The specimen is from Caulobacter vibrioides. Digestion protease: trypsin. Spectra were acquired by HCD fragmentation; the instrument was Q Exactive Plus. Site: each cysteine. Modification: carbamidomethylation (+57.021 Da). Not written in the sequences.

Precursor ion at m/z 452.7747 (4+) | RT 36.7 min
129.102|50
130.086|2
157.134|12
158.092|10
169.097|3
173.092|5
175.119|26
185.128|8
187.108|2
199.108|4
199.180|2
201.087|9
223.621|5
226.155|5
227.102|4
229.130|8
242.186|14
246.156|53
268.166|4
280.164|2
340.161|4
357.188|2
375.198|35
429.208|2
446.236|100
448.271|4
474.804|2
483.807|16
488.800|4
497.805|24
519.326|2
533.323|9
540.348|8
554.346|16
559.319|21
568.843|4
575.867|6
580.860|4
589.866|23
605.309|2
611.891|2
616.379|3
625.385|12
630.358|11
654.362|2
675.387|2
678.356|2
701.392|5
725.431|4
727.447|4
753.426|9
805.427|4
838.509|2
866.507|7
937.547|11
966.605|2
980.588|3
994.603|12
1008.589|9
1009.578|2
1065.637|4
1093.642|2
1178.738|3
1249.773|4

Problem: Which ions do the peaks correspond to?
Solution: 175.119 y1 +R, 246.156 y2 +A, 375.198 y3 +E, 446.236 y4 +A, 223.621 y4^2, 559.319 y5 +I, 280.164 y5^2, 630.358 y6 +A, 701.392 y7 +A, 242.186 b2 +LK, 727.447 b6, 448.271 b8^2 +PA, 994.603 b9 +V, 497.805 b9^2, 554.346 b10^2 +I, 589.866 b11^2 +A, 1249.773 b12 +A, 625.385 b12^2, 158.092 y1-17, 229.130 y2-17, 357.188 y3-18, 429.208 y4-17, 488.800 b9-18^2, 580.860 b11-18^2, 616.379 b12-18^2, 966.605 a9, 157.134 internal-IA-28, 169.097 internal-PA, 173.092 internal-AE-28, 185.128 internal-IA, 201.087 internal-AE, 268.166 internal-PAV

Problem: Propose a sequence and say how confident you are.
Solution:
1) LKTVERPAVIAAIAEAR, 0.99

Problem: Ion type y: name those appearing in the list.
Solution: y1, y2, y3, y4, y5, y6 and y7.

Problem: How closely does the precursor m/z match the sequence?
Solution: Error in ppm: +1.0 (calculated m/z 452.7743).

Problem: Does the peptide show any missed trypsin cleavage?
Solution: Yes; the enzyme missed 1, after K2.

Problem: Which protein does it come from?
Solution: Transcription elongation factor GreA (greA, B8H1V7), residues 21 to 37.